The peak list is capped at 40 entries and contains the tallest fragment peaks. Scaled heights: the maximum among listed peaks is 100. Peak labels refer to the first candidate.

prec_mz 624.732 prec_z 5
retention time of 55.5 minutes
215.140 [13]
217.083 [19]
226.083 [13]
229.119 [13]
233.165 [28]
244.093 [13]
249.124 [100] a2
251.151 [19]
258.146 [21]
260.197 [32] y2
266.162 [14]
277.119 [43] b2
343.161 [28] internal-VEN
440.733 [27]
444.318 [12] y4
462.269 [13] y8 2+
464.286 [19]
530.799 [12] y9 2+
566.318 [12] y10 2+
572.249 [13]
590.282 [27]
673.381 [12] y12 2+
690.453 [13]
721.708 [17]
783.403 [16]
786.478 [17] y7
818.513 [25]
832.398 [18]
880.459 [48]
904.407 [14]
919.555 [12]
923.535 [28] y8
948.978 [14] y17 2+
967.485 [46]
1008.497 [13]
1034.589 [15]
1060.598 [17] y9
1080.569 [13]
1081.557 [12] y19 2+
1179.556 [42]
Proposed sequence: FEVENLILHKDYSADTLAHHNDIALLK
How sure: strong
Calculated monoisotopic mass: 3118.6087 Da
Share of listed intensity explained: 40%
Bond coverage: 10 of 26
Neutral mass: 3118.624 Da
Order not shown by the fragments: F1-E2, V3-L8, H9-K10, D11-D15, T16-L17, N21-I23, A24-L25, L26-K27

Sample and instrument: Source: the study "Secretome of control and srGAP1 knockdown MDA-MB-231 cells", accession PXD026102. Material from Homo sapiens was analysed. Cleavage enzyme: trypsin. Run on Q Exactive HF.